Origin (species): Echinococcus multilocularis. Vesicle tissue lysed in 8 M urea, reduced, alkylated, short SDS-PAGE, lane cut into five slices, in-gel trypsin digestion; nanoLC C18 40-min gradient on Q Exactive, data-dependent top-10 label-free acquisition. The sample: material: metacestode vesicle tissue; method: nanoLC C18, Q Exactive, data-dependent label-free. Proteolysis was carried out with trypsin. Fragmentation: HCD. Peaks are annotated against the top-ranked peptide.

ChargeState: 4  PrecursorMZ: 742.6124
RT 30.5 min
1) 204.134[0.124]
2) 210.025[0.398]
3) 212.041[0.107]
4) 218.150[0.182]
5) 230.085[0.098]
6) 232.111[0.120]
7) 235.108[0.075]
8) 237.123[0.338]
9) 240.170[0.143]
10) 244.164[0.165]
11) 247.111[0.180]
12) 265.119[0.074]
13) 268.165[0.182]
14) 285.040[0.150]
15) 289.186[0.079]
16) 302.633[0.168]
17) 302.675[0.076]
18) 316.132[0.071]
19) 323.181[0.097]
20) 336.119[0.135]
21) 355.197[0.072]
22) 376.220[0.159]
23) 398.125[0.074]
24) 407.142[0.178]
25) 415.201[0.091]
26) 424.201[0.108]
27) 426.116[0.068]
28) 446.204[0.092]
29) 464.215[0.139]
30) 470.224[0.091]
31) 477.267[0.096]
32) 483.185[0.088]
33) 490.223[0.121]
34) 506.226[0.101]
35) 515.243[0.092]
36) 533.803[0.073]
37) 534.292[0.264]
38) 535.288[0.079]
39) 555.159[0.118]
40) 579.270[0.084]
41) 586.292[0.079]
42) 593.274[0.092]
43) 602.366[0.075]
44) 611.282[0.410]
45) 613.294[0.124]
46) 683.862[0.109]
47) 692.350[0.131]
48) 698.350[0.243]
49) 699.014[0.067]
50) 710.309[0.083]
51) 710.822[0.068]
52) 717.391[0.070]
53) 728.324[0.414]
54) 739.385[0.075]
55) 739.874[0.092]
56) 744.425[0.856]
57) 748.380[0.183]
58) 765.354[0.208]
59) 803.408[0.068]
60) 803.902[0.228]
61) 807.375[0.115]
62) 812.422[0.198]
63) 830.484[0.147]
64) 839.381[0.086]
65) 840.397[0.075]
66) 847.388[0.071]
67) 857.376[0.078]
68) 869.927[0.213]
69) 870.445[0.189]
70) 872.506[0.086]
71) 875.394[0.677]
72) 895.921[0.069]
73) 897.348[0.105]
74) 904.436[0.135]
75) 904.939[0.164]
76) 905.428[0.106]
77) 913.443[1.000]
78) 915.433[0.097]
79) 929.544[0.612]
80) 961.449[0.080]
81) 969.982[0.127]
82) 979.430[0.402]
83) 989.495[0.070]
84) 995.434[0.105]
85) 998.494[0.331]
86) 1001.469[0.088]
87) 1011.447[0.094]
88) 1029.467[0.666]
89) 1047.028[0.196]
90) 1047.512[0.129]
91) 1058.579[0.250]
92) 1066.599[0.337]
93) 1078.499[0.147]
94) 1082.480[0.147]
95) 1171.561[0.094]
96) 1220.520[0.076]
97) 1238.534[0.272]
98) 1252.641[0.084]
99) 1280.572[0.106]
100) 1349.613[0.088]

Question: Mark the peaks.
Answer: 218.150 is y2 +AK, 289.186 is y3 +A, 376.220 is y4 +S, 477.267 is y5 +T, 534.292 is y6 +G, 744.425 is y8 +PL, 872.506 is y9 +K, 929.544 is y10 +G, 1066.599 is y11 +H, 533.803 is y11^2, 683.862 is y13^2 +NW, 748.380 is y14^2 +E, 812.422 is y15^2 +Q, 869.927 is y16^2 +D, 913.443 is y17^2 +S, 969.982 is y18^2 +I, 998.494 is y19^2 +G, 1047.028 is y20^2 +P, 698.350 is y20^3, 265.119 is b2 +TY, 613.294 is b5 +KGY, 728.324 is b6 +D, 875.394 is b7 +F, 1029.467 is b9 +PG, 515.243 is b9^2, 739.385 is y14-18^2, 739.874 is y14-17^2, 803.408 is y15-18^2, 803.902 is y15-17^2, 904.436 is y17-18^2, 904.939 is y17-17^2, 989.495 is y19-18^2, 247.111 is b2-18, 710.309 is b6-18, 857.376 is b7-18, 1011.447 is b9-18, 506.226 is b9-18^2, 237.123 is a2, 1001.469 is a9, 268.165 is PGI internal, 323.181 is HGK internal, 336.119 is GYD internal, 355.197 is PGIS internal, 464.215 is KGYD internal, 470.224 is PGISD internal, 483.185 is GYDF internal

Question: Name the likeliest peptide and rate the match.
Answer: TYKGYDFPGISDQENWHGKPLGTSAAK [very high, 99%]

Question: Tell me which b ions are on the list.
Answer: b2, b5, b6, b7 and b9.

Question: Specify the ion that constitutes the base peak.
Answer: m/z 913.443 = y17^2; the last 17 residues (SDQENWHGKPLGTSAAK), charge 2+.

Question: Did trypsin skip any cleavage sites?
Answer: Uncut after K3; total 1.

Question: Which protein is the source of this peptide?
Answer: transketolase (tkt, Q8I7C2), residues 238 to 264 (shared; other genes: 1).